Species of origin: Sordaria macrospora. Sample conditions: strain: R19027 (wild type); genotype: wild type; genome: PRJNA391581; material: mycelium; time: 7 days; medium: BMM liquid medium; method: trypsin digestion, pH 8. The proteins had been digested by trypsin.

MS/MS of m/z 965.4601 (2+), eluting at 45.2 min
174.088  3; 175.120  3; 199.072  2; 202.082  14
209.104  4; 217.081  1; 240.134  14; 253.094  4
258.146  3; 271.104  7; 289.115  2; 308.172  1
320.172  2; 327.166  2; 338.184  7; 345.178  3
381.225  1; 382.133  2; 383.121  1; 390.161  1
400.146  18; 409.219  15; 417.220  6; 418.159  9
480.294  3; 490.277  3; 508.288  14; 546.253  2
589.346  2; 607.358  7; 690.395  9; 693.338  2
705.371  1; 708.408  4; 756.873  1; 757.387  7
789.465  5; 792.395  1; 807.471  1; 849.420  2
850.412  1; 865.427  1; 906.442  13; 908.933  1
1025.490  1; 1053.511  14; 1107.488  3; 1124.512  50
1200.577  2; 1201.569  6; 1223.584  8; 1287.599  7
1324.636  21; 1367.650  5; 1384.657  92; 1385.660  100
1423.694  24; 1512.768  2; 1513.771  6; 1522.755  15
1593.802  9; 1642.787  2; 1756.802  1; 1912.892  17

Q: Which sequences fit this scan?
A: {"NSSEKPSFFGGSSTVGWR": "99%"}

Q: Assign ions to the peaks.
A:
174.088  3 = a2; 175.120  3 = y1; 199.072  2 = ?; 202.082  14 = b2
209.104  4 = ?; 217.081  1 = ?; 240.134  14 = TVG-18 internal; 253.094  4 = ?
258.146  3 = TVG internal; 271.104  7 = b3-18; 289.115  2 = b3; 308.172  1 = ?
320.172  2 = ?; 327.166  2 = SEK-18 internal; 338.184  7 = ?; 345.178  3 = SEK internal
381.225  1 = ?; 382.133  2 = ?; 383.121  1 = ?; 390.161  1 = a4
400.146  18 = b4-18; 409.219  15 = ?; 417.220  6 = ?; 418.159  9 = b4
480.294  3 = ?; 490.277  3 = ?; 508.288  14 = ?; 546.253  2 = b5
589.346  2 = ?; 607.358  7 = ?; 690.395  9 = ?; 693.338  2 = ?
705.371  1 = y6; 708.408  4 = ?; 756.873  1 = y14^2; 757.387  7 = ?
789.465  5 = ?; 792.395  1 = y7; 807.471  1 = ?; 849.420  2 = y8
850.412  1 = ?; 865.427  1 = ?; 906.442  13 = y9; 908.933  1 = ?
1025.490  1 = ?; 1053.511  14 = y10; 1107.488  3 = ?; 1124.512  50 = ?
1200.577  2 = y11; 1201.569  6 = ?; 1223.584  8 = ?; 1287.599  7 = y12
1324.636  21 = ?; 1367.650  5 = y13-17; 1384.657  92 = y13; 1385.660  100 = y13 13C
1423.694  24 = ?; 1512.768  2 = y14; 1513.771  6 = ?; 1522.755  15 = ?
1593.802  9 = ?; 1642.787  2 = ?; 1756.802  1 = ?; 1912.892  17 = ?
Looks chimeric with: VTHAVVTVPAYFNDNQR, 2+, precursor 965.99. Ions: b3 338.184 | b4 409.219 | y3 417.220 | b5 508.288 | b6 607.358 | b7 708.408 | b8 807.471 | y9 1124.512 | y10 1223.584 | y11 1324.636 | y12 1423.694 | y13 1522.755 | y14 1593.802